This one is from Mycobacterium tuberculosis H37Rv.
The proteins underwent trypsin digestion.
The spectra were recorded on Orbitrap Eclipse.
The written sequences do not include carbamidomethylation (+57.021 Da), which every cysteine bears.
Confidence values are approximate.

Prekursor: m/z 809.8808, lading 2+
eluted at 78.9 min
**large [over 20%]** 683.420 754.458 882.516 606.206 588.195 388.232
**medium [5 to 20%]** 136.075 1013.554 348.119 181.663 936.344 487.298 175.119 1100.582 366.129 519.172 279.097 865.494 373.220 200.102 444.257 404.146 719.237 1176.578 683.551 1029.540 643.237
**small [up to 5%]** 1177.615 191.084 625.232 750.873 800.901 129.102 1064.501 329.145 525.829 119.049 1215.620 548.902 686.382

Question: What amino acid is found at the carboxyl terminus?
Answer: Arginine, i.e. R.

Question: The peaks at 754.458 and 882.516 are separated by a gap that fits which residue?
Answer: Taking the difference yields 128.058, in agreement with glutamine (Q), residue mass 128.059.

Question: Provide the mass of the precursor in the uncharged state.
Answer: 1617.747 Da, the result of (m/z minus 1.00728) times 2.

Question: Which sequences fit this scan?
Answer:
#1 [-17.0265]-QEYDSMQAPVVGGVR (confidence 99%)

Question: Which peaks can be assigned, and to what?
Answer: 136.08 is immonium Y | 175.12 is y1 | 200.10 is QA internal | 279.10 is YD internal | 348.12 is YDS-H2O internal | 366.13 is YDS internal | 388.23 is y4 | 404.15 is b3 | 487.30 is y5 | 519.17 is b4 | 588.20 is b5-H2O | 606.21 is b5 | 683.42 is y7 | 719.24 is b6-H2O | 754.46 is y8 | 865.49 is y9-NH3 | 882.52 is y9 | 936.34 is b8 | 1013.55 is y10 | 1100.58 is y11 | 1215.62 is y12